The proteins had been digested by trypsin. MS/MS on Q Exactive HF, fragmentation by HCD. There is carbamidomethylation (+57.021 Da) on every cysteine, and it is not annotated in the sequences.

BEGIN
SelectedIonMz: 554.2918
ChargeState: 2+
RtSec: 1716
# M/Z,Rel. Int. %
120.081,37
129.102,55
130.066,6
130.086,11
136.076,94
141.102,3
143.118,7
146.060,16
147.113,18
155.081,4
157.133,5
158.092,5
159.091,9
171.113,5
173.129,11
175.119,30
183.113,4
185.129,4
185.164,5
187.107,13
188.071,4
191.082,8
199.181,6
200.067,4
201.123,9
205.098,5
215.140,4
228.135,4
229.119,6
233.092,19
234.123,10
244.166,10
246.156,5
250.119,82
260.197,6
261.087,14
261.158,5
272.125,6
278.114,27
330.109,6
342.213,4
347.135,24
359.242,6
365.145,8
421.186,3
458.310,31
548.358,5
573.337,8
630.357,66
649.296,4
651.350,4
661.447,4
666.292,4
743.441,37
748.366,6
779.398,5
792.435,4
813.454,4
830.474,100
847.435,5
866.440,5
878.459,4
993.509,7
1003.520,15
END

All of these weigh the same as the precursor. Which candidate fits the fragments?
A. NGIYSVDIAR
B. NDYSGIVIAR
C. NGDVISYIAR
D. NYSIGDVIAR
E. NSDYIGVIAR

Candidate D. Matching the b and y ions to the spectrum gives 4 for A, 4 for B, 3 for C, 10 for D and 4 for E.

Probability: 0.99
Labelled peaks: 175.119 is y1; 246.156 is y2; 359.242 is y3; 458.310 is y4; 573.337 is y5; 630.357 is y6; 743.441 is y7; 830.474 is y8; 278.114 is b2; 365.145 is b3; 158.092 is y1-NH3; 342.213 is y3-NH3; 813.454 is y8-NH3; 261.087 is b2-NH3; 347.135 is b3-H2O; 250.119 is a2; 143.118 is int(IG-CO); 157.133 is int(IA-CO); 171.113 is int(IG); 173.129 is int(SI-CO); 183.113 is int(SI-H2O); 185.129 is int(IA); 201.123 is int(SI); 272.125 is int(GDV); 136.076 is immonium Y
Probable co-eluting peptide: NFVVDICGGK [z=2] - 147.113 is y1; 261.158 is y3; 421.186 is y4; 649.296 is y6; 748.366 is y7; 847.435 is y8